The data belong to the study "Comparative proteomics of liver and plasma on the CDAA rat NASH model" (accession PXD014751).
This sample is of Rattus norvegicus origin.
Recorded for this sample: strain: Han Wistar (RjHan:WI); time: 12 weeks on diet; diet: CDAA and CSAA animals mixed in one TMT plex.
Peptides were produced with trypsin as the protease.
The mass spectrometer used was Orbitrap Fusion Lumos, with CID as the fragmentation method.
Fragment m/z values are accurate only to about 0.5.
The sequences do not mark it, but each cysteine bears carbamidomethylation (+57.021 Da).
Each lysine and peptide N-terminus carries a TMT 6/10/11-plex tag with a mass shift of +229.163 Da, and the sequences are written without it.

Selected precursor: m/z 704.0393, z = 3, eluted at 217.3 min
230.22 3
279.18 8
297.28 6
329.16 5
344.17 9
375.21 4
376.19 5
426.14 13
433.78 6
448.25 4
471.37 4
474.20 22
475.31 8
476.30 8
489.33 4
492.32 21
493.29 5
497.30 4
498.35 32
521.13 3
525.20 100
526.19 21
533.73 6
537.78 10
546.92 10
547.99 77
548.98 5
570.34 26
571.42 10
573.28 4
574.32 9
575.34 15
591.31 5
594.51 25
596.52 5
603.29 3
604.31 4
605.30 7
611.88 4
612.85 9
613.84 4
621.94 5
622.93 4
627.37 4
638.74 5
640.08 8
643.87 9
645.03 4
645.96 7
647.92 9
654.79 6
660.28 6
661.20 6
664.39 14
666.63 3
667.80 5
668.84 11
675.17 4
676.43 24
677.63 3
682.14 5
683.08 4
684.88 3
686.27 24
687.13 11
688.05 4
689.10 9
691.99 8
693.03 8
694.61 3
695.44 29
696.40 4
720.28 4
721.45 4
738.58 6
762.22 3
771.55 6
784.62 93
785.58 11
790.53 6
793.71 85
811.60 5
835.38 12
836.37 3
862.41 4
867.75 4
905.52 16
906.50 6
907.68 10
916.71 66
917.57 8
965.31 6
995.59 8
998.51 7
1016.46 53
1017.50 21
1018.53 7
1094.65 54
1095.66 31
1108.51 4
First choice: GAIVPAQEVPPPTVPMDY (strong)
Chemical formula: C94[13C]4H153N20[15N]O28S
Monoisotopic mass: 2109.1019 Da
Error: -2.8 ppm
Backbone bonds with an ion: 7 of 17
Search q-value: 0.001
Protein match: ATP-citrate synthase (Acly, P16638)
Species: Rattus norvegicus
Precursor neutral mass: 2109.096 Da
Order not fixed by the main ion series: G1-I3, P5-A6, Q7-E8, P10-V14, P15-M16, D17-Y18
Matched peaks: {"525.20": "y(4)", "784.62": "b(14)-H2O 2+", "793.71": "b(14) 2+", "547.99": "b(9) 2+", "1094.65": "b(9)", "1016.46": "y(9)", "498.35": "b(8) 2+", "1095.66": "b(9) isotope", "570.34": "b(4)", "526.19": "y(4) isotope", "1017.50": "y(9) isotope", "907.68": "b(16) 2+", "571.42": "b(4) isotope", "279.18": "y(2)-H2O", "995.59": "b(8)", "738.58": "b(6)", "471.37": "b(3)"}